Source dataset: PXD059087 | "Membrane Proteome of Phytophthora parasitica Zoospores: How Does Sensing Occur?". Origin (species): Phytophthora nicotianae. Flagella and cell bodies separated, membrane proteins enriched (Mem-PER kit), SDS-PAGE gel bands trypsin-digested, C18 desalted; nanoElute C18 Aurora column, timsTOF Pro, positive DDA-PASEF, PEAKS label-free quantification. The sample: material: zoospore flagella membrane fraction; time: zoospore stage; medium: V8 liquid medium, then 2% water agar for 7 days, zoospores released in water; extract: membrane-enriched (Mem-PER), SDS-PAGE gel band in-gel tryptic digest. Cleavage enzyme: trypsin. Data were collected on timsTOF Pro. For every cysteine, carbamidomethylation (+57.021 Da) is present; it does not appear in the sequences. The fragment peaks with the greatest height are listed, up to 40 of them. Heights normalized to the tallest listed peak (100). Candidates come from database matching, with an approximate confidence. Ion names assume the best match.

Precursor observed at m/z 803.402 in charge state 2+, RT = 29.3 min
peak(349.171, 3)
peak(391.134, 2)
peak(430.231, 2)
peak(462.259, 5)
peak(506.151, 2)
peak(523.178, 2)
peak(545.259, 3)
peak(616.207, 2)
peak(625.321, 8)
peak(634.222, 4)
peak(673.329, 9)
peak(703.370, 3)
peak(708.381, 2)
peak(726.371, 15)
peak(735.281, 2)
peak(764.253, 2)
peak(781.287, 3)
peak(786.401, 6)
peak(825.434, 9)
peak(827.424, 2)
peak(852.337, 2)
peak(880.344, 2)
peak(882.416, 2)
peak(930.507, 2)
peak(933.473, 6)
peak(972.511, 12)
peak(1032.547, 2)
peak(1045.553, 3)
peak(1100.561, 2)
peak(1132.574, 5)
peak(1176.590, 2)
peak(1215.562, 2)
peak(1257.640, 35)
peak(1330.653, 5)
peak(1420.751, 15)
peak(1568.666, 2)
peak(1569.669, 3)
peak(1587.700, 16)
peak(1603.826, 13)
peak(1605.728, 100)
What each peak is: 430.231 y4, 545.259 y5, 786.401 y7, 1032.547 y9, 1257.640 y11, 673.329 b6, 933.473 b8, 1176.590 b10
Sequences that fit:
  ANYPQVFLQDPEGK	99%
Modifications: none
Molecular formula: C73H108N18O23
Monoisotopic mass: 1604.7835 Da
Bonds covered: 7 of 13
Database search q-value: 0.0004
Residues the ladder does not order: A1-Y3, P4-Q5, P11-K14